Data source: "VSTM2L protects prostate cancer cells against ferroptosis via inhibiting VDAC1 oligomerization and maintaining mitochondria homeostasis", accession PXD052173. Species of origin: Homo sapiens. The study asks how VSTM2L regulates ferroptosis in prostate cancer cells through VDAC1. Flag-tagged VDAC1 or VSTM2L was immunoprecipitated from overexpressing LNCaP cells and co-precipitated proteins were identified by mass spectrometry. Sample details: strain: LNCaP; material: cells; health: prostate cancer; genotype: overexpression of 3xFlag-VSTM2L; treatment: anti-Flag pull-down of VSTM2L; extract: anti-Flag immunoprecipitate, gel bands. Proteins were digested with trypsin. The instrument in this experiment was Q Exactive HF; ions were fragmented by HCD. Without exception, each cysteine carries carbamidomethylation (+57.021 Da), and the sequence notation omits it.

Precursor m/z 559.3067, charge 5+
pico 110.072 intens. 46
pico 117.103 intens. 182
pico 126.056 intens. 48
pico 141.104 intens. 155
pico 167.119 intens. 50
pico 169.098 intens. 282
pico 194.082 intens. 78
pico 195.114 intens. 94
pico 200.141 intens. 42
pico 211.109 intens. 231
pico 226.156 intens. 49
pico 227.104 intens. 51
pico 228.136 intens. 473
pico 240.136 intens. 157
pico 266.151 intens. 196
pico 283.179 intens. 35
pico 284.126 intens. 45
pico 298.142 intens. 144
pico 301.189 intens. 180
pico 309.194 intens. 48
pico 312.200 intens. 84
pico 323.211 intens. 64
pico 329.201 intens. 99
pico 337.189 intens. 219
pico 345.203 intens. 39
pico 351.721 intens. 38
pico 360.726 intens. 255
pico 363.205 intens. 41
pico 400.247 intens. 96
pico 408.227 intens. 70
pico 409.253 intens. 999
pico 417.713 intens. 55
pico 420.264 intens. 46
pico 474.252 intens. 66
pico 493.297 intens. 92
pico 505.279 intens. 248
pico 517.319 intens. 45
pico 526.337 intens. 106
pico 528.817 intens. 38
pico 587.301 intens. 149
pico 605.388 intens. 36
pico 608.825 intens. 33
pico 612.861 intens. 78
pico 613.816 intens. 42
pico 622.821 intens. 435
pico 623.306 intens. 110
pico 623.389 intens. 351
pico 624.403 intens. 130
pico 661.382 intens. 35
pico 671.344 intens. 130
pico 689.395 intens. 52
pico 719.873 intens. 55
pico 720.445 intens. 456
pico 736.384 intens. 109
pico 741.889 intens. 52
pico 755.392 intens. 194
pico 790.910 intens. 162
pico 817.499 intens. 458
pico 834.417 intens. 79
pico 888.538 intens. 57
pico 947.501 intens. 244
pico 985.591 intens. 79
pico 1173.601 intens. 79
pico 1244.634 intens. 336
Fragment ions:
- 301.189: y3
- 526.337: y5
- 623.389: y6
- 312.200: y6^2+
- 720.445: y7
- 360.726: y7^2+
- 817.499: y8
- 409.253: y8^2+
- 888.538: y9
- 985.591: y10
- 493.297: y10^2+
- 329.201: y10^3+
- 528.817: y11^2+
- 612.861: y13^2+
- 228.136: b2
- 736.384: b14^2+
- 283.179: y3-H2O
- 211.109: b2-NH3
- 200.141: a2
- 141.104: int AP-CO
- 167.119: int PP-CO
- 169.098: int AP
- 195.114: int PP
- 226.156: int PK
- 227.104: int PE
- 240.136: int PAA
- 266.151: int APP
- 284.126: int PGE
- 298.142: int PEA
- 323.211: int PPK
- 337.189: int APPA
- 363.205: int PAPP
- 408.227: int PAAPA
- 420.264: int PPPK
- 505.279: int PPAAPA
- 517.319: int PPPPK
- 110.072: imm. H
Candidates:
  VQPGENSVLHLPEAPPAAPAPPPPKPGK: probable, 90%
PTMs: none | Elemental formula: C128H202N34O36 | Calculated monoisotopic mass: 2791.5021 Da | Bond coverage: 11 of 27 | Stretches of unproven order: V1-Q2, P3-A14, P16-A17, P24-K25, P26-K28